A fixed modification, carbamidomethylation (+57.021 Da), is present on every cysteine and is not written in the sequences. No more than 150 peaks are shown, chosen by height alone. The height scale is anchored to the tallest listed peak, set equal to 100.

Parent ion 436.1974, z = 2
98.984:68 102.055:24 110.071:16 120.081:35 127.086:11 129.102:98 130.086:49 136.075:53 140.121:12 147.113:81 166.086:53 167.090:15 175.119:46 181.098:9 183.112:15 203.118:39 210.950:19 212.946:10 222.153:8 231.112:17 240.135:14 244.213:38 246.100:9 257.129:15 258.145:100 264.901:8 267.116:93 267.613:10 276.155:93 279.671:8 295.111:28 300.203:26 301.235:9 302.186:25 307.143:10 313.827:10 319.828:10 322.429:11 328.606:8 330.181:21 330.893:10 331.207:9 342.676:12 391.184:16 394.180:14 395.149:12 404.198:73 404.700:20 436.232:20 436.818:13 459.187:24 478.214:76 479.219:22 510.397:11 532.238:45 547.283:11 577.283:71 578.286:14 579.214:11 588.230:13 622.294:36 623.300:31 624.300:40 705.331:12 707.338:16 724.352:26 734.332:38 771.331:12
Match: M(ox)FVSDEK
How sure: 0.99
Modifications: oxidation on M1; Molecular formula: C37H58N8O14S; Calculated mass: 870.3793 Da; Error: +1.1 ppm; Species: Entamoeba histolytica; Precursor neutral mass: 870.380 Da; Residues whose order the peaks leave open: none
Labelled peaks:
258.145	y2-H2O
129.102	y1-H2O
276.155	y2
267.116	a2
147.113	y1
478.214	y4
404.198	precursor-CH4SO^2
577.283	y5
130.086	y1-NH3
532.238	b5-CH4SO
120.081	imm(F)
295.111	b2
724.352	y6
102.055	imm(E)
479.219	y4 M+1
330.181	b3-CH4SO
404.700	precursor-CH4SO^2 M+1
231.112	b2-CH4SO
391.184	y3
578.286	y5 M+1
394.180	b3

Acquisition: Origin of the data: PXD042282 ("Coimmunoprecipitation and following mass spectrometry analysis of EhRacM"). Sample source (organism): Entamoeba histolytica HM-1:IMSS. Digest: trypsin. Source instrument: Orbitrap Fusion Lumos.